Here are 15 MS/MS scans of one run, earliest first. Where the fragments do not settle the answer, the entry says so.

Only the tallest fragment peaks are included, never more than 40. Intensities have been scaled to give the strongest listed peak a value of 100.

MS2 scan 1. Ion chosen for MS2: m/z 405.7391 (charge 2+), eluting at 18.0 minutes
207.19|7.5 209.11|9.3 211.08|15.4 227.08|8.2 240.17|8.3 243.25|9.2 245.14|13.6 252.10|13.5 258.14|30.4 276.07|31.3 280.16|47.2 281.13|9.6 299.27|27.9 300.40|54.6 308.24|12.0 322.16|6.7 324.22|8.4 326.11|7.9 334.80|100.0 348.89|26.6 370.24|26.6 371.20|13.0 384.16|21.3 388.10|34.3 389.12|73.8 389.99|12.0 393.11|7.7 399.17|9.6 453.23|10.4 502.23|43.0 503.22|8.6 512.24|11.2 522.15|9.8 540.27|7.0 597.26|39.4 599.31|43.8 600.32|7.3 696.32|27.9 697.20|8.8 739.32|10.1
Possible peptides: no confident match
Neutral mass: 809.464 Da

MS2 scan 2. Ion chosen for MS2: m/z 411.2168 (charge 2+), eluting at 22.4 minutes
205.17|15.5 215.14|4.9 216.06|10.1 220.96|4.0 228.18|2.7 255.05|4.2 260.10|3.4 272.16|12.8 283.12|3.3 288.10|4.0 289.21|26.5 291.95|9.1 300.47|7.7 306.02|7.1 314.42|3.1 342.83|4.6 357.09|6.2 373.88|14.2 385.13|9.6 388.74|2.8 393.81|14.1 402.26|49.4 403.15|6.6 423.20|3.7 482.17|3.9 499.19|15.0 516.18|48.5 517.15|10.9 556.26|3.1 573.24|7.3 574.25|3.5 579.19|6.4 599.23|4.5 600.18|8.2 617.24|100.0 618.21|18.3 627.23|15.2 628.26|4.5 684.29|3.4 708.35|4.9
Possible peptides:
- GFTNINR (confidence 85%)
Error: -0.1 ppm; Protein's organism: Bacillus subtilis; Neutral mass: 820.419 Da
Annotated peaks:
- y5, 617.24
- y4, 516.18
- y2, 289.21
- y5 M+1, 618.21
- b2, 205.17
- y4-NH3, 499.19
- y6-H2O²⁺, 373.88
- y2-NH3, 272.16
- y4 M+1, 517.15
- y3-NH3, 385.13
- y5-NH3, 600.18
- b3, 306.02
- y5-H2O, 599.23
- b3-H2O, 288.10

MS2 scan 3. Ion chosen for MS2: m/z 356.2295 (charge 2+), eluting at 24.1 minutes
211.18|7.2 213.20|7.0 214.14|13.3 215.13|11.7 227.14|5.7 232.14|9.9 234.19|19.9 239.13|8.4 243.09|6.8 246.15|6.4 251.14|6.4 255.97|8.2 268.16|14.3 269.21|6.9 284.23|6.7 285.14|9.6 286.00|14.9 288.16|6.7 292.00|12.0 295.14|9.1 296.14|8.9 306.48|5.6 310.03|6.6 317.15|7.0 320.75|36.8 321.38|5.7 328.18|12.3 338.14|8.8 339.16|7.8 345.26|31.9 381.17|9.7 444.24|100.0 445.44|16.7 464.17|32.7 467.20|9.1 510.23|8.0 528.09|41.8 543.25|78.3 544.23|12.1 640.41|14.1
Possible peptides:
- APVVIGR (confidence 95%)
Error: +0.8 ppm; Protein's organism: Bacillus subtilis; Neutral mass: 710.444 Da
Annotated peaks:
- y4, 444.24
- y5, 543.25
- y6²⁺, 320.75
- y3, 345.26
- y4 M+1, 445.44
- b3, 268.16
- y6, 640.41
- y2-H2O, 214.14
- y3-NH3, 328.18
- y5 M+1, 544.23
- y2, 232.14
- b3-NH3, 251.14

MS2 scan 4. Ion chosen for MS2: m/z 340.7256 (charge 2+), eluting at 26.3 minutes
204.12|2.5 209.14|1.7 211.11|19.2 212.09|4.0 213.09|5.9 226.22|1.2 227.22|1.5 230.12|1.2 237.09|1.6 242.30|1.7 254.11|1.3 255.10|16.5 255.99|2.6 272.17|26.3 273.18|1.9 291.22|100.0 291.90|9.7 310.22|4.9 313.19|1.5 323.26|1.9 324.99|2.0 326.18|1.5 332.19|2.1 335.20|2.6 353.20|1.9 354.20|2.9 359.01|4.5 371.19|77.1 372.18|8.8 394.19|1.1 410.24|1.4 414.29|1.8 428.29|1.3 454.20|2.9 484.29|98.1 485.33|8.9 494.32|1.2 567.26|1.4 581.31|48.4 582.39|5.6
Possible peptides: unidentified
Neutral mass: 679.437 Da

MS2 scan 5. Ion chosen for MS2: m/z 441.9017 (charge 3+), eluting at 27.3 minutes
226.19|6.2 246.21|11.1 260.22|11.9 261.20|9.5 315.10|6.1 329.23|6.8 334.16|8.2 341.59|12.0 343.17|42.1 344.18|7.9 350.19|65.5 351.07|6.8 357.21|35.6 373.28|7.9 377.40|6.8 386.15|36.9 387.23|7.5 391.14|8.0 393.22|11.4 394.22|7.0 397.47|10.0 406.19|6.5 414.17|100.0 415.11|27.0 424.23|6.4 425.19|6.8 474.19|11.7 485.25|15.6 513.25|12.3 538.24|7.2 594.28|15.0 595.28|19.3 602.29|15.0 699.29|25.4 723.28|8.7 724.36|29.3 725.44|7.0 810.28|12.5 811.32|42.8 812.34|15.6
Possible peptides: unassigned
Neutral mass: 1322.683 Da

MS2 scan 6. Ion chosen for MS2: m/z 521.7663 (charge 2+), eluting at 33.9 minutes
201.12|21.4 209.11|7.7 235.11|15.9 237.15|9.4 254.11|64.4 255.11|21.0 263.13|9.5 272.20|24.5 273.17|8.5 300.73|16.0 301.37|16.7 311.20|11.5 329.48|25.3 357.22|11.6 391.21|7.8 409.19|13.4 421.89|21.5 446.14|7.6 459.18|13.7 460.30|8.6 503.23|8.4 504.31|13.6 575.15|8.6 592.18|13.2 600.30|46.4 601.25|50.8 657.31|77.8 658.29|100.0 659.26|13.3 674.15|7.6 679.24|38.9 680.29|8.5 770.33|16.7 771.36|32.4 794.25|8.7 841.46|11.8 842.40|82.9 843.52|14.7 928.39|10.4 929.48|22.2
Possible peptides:
- SLYSGISGMK (confidence 80%)
Neutral mass: 1041.518 Da
Annotated peaks:
- y8, 842.40
- y7, 679.24
- y8²⁺ or y4, 421.89
- b2, 201.12
- y8 M+1, 843.52
- y6, 592.18
- y6-NH3, 575.15
- y7 M+1, 680.29

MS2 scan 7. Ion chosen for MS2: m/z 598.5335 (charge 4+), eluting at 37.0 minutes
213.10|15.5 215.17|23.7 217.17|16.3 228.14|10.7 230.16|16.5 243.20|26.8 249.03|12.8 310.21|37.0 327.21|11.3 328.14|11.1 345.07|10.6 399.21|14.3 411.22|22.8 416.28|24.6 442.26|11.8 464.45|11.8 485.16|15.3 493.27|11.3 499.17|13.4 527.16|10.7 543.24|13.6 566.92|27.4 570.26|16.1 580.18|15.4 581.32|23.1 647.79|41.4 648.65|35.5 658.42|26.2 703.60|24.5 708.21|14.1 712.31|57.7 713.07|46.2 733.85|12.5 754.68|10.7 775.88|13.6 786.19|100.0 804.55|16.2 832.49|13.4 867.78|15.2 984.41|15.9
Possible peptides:
- SNVNFYTLGSNVENENIADYK (confidence 60%)
Neutral mass: 2390.105 Da
Annotated peaks:
- y2, 310.21
- b18²⁺, 984.41
- y3²⁺, 213.10
- b6-NH3, 708.21

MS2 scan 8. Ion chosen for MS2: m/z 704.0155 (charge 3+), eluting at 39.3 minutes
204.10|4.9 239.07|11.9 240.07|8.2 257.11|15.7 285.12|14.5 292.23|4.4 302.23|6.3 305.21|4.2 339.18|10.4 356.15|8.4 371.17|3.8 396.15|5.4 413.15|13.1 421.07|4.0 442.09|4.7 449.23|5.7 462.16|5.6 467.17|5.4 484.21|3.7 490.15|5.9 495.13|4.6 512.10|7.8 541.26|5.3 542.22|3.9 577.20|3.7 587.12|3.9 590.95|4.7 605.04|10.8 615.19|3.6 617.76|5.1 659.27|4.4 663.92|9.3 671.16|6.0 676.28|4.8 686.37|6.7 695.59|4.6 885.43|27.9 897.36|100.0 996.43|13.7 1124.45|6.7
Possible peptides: unassigned
Neutral mass: 2109.025 Da

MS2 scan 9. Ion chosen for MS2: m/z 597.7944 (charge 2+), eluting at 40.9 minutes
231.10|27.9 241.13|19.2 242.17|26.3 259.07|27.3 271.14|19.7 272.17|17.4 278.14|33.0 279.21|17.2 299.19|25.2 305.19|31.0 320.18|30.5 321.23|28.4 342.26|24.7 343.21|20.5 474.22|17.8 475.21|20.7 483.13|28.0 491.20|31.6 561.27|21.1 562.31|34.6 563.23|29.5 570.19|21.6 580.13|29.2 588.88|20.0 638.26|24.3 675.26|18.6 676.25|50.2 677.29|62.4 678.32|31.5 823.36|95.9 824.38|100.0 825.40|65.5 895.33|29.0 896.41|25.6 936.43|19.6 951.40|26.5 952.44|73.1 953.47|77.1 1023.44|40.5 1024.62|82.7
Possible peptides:
- EELGQFWSAK (confidence 80%)
Neutral mass: 1193.574 Da
Annotated peaks:
- y7, 823.36
- y4, 491.20
- y3, 305.19
- a2, 231.10
- b2, 259.07
- y5, 638.26
- precursor-H2O²⁺, 588.88
- y8, 936.43
- b2-H2O, 241.13
- y4-NH3, 474.22

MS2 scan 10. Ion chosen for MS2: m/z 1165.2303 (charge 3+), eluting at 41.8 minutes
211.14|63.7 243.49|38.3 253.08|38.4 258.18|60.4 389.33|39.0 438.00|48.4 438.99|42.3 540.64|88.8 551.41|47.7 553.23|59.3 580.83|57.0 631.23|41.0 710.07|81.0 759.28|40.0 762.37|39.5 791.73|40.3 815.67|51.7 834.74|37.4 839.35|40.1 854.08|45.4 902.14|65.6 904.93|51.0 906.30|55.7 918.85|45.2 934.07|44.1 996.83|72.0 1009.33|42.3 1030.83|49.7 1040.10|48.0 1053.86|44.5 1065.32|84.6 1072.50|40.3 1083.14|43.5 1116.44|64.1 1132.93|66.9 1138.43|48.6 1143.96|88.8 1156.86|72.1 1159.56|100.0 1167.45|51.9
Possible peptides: none found
Neutral mass: 3492.669 Da

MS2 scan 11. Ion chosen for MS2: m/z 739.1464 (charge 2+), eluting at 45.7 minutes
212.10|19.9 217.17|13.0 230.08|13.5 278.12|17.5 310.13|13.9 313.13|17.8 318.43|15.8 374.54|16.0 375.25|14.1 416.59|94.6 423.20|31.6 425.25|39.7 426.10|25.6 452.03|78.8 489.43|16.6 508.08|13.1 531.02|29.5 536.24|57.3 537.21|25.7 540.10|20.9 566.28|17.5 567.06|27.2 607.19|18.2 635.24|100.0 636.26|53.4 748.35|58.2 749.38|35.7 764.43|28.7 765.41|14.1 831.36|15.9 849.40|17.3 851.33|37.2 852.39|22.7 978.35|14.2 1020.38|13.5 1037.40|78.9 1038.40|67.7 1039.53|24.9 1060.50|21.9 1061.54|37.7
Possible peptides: unidentified
Neutral mass: 1476.278 Da

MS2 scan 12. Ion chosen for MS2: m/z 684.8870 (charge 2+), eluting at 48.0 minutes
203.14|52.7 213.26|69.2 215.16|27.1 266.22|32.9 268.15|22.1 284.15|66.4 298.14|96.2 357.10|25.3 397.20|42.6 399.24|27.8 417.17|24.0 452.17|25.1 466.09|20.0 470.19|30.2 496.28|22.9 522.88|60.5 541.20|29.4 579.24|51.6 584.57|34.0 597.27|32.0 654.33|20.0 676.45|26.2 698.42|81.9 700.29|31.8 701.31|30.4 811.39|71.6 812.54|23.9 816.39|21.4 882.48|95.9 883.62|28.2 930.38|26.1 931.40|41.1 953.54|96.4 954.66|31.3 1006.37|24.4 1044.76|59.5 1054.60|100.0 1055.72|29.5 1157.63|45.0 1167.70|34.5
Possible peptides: unknown
Neutral mass: 1367.759 Da

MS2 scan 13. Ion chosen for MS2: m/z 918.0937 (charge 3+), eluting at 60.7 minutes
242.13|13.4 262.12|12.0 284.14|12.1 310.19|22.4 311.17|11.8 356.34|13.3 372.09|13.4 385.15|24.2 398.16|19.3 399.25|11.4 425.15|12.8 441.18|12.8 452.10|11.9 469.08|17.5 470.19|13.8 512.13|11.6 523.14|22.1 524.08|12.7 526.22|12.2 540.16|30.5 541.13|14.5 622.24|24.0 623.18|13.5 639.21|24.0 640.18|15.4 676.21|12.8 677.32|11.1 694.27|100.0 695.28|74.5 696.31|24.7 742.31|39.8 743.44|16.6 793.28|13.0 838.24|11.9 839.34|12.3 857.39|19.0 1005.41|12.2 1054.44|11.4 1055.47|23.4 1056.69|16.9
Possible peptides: unassigned
Neutral mass: 2751.259 Da

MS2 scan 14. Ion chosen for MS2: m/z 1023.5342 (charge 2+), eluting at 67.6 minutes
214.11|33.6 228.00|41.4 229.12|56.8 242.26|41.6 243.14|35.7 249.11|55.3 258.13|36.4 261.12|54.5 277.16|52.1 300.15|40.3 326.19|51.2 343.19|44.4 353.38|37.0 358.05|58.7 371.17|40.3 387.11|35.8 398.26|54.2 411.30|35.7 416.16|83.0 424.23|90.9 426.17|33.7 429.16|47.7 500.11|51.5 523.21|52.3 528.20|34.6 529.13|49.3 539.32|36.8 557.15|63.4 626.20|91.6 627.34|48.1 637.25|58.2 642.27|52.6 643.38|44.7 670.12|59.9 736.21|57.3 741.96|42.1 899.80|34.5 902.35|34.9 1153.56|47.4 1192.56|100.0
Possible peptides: no reliable match
Neutral mass: 2045.054 Da

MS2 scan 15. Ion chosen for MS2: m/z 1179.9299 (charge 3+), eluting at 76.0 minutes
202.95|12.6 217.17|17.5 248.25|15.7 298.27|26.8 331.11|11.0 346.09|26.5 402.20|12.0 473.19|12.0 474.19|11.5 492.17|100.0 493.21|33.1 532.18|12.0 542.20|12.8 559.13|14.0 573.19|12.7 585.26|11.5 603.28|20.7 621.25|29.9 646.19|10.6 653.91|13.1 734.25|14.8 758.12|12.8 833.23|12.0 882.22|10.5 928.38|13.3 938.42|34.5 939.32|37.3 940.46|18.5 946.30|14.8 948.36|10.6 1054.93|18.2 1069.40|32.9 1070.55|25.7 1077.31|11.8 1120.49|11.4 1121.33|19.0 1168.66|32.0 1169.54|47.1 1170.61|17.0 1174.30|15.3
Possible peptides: unassigned
Neutral mass: 3536.768 Da

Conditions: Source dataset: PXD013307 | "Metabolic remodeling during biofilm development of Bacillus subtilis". The sample was prepared from Bacillus subtilis subsp. subtilis NCIB 3610 = ATCC 6051 = DSM 10. Recorded for this sample: strain: NCIB 3610; material: pellicle biofilm cells; time: 32 h. enzyme=trypsin. Spectra were acquired by HCD fragmentation. Fragments were measured at unit resolution, so match them within 0.5 m/z.